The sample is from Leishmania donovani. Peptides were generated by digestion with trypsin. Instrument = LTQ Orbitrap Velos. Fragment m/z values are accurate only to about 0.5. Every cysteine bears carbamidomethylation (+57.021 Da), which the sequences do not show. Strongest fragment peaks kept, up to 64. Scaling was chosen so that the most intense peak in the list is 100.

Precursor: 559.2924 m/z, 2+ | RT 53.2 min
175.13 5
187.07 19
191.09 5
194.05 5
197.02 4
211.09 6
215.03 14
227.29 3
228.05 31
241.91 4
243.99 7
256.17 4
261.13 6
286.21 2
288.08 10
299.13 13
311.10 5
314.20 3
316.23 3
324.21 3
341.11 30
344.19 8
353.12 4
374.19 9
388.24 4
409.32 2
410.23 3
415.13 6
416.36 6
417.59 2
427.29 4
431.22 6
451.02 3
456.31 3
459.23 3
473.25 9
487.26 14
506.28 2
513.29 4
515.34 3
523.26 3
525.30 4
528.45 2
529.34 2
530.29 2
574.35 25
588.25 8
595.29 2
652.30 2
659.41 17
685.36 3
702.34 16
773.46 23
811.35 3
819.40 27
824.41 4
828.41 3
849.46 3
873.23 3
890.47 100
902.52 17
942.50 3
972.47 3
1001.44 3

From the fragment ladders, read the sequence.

Precursor: m/z 559.2924; charge: 2+; neutral mass: 1116.570 Da.

For the y series, read from the C-terminus and start from water plus a proton (19.018):
y2 261.13: +242.11 = a gap consistent with E + L/I, or K/Q + N
y3 374.19: +113.06 = L/I
y4 473.25: +99.06 = V
y5 588.25: +115.00 = D
y6 659.41: +71.16 = A
y7 819.40: +159.99 = C(+57.02)
y8 890.47: +71.07 = A
Beyond the last y ion, up to the whole peptide (MH+): 227.11 = a gap consistent with A + R, or K/Q + V, or L/I + N

Starting from a proton (1.007), the b series reads from the N-terminus:
b2 228.05: +227.04 = a gap consistent with A + R, or K/Q + V, or L/I + N
b3 299.13: +71.08 = A
b4 459.23: +160.10 = C(+57.02)

What the steps support is [gap 227.04]ACADVL[gap 242.11]; they leave the rest open. Any L could be I.

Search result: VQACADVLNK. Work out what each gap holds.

227.04 Da is VQ, whose residues add up to 227.127.
242.11 Da is NK, whose residues add up to 242.138.
Calculated mass 1116.560 Da; observed 1116.570 Da.

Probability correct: 99%
Ion assignments: 211.09 b2-17, 228.05 b2, 261.13 y2, 299.13 b3, 374.19 y3, 431.22 a4, 456.31 y4-17, 459.23 b4, 473.25 y4, 588.25 y5, 659.41 y6, 819.40 y7, 890.47 y8, 1001.44 y9-17